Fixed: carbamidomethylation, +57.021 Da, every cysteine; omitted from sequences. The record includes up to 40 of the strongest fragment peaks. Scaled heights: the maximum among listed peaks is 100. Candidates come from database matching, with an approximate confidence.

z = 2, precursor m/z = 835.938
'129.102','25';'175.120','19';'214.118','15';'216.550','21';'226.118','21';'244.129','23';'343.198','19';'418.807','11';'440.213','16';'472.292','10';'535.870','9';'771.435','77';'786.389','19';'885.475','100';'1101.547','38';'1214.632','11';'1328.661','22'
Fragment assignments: 885.475 is y_7; 1101.547 is y_9; 244.129 is b_2; 1328.661 is y_11; 226.118 is b_2-H2O; 786.389 is b_7; 343.198 is b_3; 175.120 is y_1; 440.213 is b_4-NH3; 214.118 is VN internal; 1214.632 is y_10
Possible peptides:
* DKVNITDPEELNKR, 90%
Share of listed intensity explained: 67%
Cleavages seen: 6 of 13
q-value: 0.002
Order taken from the database: D1-K2, T6-D7, P8-K13

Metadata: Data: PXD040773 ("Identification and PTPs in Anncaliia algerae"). Material from Anncaliia algerae was analysed. Conditions of this sample: material: purified polar tubes from germinated spores; extract: 2.5% SDS extract. Enzyme: trypsin. Which instrument and fragmentation? Q Exactive HF and HCD.